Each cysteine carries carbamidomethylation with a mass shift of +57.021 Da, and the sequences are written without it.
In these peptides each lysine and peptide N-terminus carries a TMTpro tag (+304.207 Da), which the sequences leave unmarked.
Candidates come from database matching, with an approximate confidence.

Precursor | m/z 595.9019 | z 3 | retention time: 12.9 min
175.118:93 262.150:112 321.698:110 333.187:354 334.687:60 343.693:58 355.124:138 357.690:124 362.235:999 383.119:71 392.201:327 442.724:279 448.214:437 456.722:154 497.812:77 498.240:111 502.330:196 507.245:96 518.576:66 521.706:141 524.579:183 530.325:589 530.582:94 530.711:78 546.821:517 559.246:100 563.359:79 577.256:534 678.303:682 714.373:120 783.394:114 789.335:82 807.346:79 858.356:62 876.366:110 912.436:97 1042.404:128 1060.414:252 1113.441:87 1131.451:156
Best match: GPAS[Phospho]DS[Phospho]ETEDASR, probability 0.99
Modifications: phosphorylation on S4 and phosphorylation on S6; Explained intensity: 55%; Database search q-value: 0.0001; Taxon: Homo sapiens
Annotated peaks:
y1	175.118
y2	262.150
y3	333.187
y4	448.214
y5	577.256
y6	678.303
y7	807.346
b1	362.235
b3	530.325
y5-H2O	559.246
y7-H2O	789.335
y8-H3PO4	876.366
b5-H3PO4	714.373
a3	502.330

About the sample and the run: Biological source: Homo sapiens. The proteins underwent trypsin digestion. Mass spectrometer Orbitrap Fusion Lumos, fragmentation HCD.